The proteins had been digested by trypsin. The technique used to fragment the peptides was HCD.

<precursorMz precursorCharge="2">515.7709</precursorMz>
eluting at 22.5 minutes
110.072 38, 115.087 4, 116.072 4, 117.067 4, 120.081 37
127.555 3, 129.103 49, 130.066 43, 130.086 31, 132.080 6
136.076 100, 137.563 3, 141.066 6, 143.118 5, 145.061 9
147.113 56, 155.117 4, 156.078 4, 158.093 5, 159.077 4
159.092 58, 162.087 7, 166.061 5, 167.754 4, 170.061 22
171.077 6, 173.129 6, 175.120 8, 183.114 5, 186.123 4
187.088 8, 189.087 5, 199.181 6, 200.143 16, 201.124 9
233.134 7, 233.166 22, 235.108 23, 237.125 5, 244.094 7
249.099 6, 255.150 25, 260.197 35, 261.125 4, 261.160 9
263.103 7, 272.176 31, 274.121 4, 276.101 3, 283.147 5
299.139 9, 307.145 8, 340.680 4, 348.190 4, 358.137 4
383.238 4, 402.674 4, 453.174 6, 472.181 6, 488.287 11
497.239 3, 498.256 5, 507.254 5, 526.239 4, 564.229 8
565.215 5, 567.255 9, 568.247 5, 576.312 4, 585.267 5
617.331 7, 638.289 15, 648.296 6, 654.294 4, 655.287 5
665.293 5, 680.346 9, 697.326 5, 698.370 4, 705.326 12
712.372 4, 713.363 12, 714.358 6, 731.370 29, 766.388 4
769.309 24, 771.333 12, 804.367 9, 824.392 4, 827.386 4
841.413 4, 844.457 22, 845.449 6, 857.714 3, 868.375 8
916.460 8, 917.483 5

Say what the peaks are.
147.113 = y1 +K | 260.197 = y2 +I | 488.287 = y4 +NN | 617.331 = y5 +E | 731.370 = y6 +N | 844.457 = y7 +L | 771.333 = b6 | 129.103 = y1-H2O | 130.086 = y1-NH3 | 713.363 = y6-H2O | 526.239 = b4-NH3 | 272.176 = a2 | 507.254 = precursor-NH3²⁺ | 358.137 = internal-NEN | 472.181 = internal-NENN | 159.092 = imm(W)

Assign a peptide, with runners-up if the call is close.
WLNENNIK
How sure: 99%

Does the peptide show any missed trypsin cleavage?
No missed sites.

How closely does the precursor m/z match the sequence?
The error is +2.8 ppm relative to the theoretical m/z of 515.7694.

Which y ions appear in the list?
y1, y2, y4, y5, y6 and y7.